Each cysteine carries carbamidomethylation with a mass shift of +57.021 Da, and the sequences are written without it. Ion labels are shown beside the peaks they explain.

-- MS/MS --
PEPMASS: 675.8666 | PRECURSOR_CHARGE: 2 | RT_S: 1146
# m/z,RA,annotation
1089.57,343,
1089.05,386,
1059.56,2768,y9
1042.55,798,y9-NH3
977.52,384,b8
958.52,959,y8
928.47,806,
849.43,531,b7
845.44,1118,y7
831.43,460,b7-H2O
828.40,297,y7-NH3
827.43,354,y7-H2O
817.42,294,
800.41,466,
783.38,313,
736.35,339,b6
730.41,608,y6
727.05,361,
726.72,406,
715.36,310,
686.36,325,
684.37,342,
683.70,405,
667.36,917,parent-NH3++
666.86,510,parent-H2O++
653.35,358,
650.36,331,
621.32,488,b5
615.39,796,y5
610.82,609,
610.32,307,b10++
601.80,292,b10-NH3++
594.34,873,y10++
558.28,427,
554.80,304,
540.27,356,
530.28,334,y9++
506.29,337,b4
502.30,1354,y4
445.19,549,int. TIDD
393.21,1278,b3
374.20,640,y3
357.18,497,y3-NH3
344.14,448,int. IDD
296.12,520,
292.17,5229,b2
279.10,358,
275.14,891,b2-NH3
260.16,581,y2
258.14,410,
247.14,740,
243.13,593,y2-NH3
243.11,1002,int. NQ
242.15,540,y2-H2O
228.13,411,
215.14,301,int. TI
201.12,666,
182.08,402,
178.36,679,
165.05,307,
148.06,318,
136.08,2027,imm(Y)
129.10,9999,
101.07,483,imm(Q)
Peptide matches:
#1 YKTIDDLKNQI	99%
Modified residues: none
Precursor neutral mass: 1349.719 Da

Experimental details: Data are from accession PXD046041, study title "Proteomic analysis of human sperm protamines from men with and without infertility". The sample analysed here came from Homo sapiens. Protease: chymotrypsin. The experiment used Orbitrap Fusion Lumos as its mass spectrometer.